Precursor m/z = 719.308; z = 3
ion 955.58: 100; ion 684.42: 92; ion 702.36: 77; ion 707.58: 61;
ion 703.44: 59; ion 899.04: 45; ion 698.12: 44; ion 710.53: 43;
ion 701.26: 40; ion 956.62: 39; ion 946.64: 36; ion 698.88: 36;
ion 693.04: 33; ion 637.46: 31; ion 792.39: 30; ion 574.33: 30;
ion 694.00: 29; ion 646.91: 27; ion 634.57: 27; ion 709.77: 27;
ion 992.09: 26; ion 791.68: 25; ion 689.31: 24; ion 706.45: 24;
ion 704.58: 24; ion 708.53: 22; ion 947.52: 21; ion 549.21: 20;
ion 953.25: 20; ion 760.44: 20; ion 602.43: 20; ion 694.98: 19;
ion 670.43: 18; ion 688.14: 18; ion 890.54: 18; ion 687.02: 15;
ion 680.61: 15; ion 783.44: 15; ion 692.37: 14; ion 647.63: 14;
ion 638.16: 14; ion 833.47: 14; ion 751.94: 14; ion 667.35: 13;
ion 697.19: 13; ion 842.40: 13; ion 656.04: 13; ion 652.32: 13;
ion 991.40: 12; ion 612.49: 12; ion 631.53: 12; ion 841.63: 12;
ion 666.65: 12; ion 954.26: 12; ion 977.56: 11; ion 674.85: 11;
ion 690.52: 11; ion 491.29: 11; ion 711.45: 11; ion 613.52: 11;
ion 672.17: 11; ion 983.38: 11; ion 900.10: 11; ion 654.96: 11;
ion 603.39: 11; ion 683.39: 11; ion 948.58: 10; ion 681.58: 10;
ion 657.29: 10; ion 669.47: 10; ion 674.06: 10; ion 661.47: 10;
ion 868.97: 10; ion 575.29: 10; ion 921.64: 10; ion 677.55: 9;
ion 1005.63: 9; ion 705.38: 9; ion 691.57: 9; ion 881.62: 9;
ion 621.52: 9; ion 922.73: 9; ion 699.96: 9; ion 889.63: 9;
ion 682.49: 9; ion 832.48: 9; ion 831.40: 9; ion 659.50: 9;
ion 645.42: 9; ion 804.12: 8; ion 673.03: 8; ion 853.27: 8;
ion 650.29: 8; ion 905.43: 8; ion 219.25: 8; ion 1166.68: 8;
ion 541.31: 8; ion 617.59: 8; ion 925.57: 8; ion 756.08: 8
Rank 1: FVINYDYPNSSEDYVHR and a potassium ion in place of a proton (+37.956 Da), position not fixed by the fragments (confidence 0.90)
Neutral mass: 2154.902 Da
Matched peaks: [(574.33, "y4"), (575.29, "y4 13C"), (602.43, "y10²⁺"), (617.59, "b10-H2O²⁺"), (637.46, "b5 or y15³⁺"), (689.31, "y5"), (760.44, "y12²⁺"), (899.04, "y14²⁺"), (905.43, "y7"), (925.57, "a7"), (953.25, "b7"), (954.26, "b7 13C"), (955.58, "y15²⁺"), (991.40, "b16²⁺")]

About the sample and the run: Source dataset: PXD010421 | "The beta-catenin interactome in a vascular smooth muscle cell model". organism=Rattus norvegicus. Protein digestion was performed with trypsin. Instrument and fragmentation method: LTQ Orbitrap Elite, CID. MS2 resolution: low (0.5 m/z tolerance).